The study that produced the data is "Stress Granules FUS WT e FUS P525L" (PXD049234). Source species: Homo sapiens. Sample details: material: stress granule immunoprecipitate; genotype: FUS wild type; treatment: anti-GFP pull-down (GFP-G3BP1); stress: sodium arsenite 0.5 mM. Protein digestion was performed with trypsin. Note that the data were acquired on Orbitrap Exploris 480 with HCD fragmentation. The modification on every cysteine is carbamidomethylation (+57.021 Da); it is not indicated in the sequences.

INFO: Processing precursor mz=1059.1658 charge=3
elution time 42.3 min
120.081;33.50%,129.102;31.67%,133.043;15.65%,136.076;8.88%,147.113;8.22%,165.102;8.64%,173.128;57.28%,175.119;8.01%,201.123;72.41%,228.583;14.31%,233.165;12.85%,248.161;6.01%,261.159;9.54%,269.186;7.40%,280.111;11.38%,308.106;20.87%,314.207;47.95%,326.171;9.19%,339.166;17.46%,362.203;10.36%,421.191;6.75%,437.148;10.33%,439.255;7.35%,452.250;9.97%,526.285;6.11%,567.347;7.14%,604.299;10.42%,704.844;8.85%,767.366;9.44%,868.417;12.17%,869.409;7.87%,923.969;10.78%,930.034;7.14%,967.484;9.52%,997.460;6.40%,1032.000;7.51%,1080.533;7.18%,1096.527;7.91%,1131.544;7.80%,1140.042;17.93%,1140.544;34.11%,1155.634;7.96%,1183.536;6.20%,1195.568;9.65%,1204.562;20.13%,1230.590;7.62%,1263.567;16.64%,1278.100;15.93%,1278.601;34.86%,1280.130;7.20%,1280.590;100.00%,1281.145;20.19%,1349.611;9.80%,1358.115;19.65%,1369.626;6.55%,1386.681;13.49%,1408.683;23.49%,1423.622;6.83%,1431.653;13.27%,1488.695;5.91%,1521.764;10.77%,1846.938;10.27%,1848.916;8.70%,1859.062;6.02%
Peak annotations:
ion	m/z
y1 +K	147.113
y2 +T	248.161
y3 +N	362.203
y5 +NQ	604.299
y6 +Y	767.366
y7 +T	868.417
y8 +E	997.460
y9 +W	1183.536
y10 +P	1280.590
y11 +K	1408.683
y11++	704.844
y12 +L	1521.764
y15 +PDL	1846.938
y15++	923.969
y16++ +S	967.484
y17++ +E	1032.000
y18++ +E	1096.527
y19++ +S	1140.042
y20++ +E	1204.562
y21++ +F	1278.100
y22++ +C	1358.115
y23++ +F	1431.653
b2 +SL	201.123
b3 +L	314.207
y1-H2O	129.102
y10-NH3	1263.567
y20-H2O++	1195.568
y22-NH3++	1349.611
a2	173.128
int. LF-CO	233.165
int. LF	261.159
int. FC-CO	280.111
int. FC	308.106
int. PDL	326.171
int. LFC	421.191
int. CFE	437.148
int. PDLL	439.255
int. PDLLK	567.347
imm F	120.081
imm C(cam)	133.043
imm Y	136.076
y19++ iso1	1140.544
y21++ iso1	1278.601
Top hit: SLLFCFESEESPDLLKPWETYNQNTK - 99%
Modified residues: only the fixed ones
Calculated mass: 3174.4856 Da
Precursor mass error: -3.2 ppm
Intensity explained: 81%
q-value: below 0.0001
From protein: Kinesin-like protein KIF14 (KIF14, Q15058)
Location: 1577-1602
Order taken from the database: S1-L2, P12-L14, N22-Q23